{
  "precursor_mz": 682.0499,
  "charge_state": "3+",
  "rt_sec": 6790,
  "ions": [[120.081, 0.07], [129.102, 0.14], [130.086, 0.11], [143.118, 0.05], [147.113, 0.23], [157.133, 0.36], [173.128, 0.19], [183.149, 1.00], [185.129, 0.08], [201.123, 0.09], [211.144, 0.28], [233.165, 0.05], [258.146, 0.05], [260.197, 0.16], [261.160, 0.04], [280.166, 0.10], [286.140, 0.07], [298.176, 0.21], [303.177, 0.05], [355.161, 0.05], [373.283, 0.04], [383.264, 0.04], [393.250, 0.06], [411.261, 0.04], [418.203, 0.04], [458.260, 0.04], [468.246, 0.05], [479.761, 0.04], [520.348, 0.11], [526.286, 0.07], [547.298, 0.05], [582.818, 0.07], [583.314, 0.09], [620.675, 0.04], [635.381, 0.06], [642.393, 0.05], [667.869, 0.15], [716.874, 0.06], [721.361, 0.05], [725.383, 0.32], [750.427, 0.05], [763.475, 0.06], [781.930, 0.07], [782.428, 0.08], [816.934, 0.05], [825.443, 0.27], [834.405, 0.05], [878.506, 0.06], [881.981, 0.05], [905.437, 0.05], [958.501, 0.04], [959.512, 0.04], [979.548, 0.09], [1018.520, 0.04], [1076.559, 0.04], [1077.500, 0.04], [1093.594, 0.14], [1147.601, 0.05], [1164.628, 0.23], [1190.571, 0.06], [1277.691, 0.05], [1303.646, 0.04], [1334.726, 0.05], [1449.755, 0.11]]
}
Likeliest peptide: AIPISLN(deam)GIANTDKDFLIK (99%)
Backbone bonds with an ion: 17 of 18
Protein: ParB-like protein (HCBAA847_1390, A0AAI8MN72)
Order not shown by the fragments: A1-I2
Marked peaks: 120.081 = immonium F, 129.102 = y1-18, 130.086 = y1-17, 147.113 = y1, 157.133 = a2, 173.128 = internal IS-28, 183.149 = internal IP-28, 185.129 = b2, 201.123 = internal IS, 211.144 = internal IP, 233.165 = internal FL-28, 260.197 = y2, 261.160 = internal FL, 280.166 = internal PIS-18, 286.140 = internal LN(deam)G, 298.176 = internal PIS, 373.283 = y3, 411.261 = internal IPIS, 520.348 = y4, 526.286 = internal PISLN(deam), 547.298 = y9^2, 582.818 = y10^2, 583.314 = y10^2 13C, 620.675 = y17^3, 635.381 = y5, 667.869 = y12^2, 716.874 = y13-17^2, 725.383 = y13^2, 763.475 = y6, 781.930 = y14^2, 782.428 = y14^2 13C, 816.934 = y15-17^2, 825.443 = y15^2, 878.506 = y7, 881.981 = y16^2, 979.548 = y8, 1076.559 = y9-17, 1093.594 = y9, 1147.601 = y10-17, 1164.628 = y10, 1277.691 = y11, 1334.726 = y12, 1449.755 = y13

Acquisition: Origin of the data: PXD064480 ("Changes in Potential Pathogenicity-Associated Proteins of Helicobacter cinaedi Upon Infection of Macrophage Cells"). Sample organism: Helicobacter cinaedi CCUG 18818 = ATCC BAA-847. Protein cleavage by trypsin. Recorded on Q Exactive HF.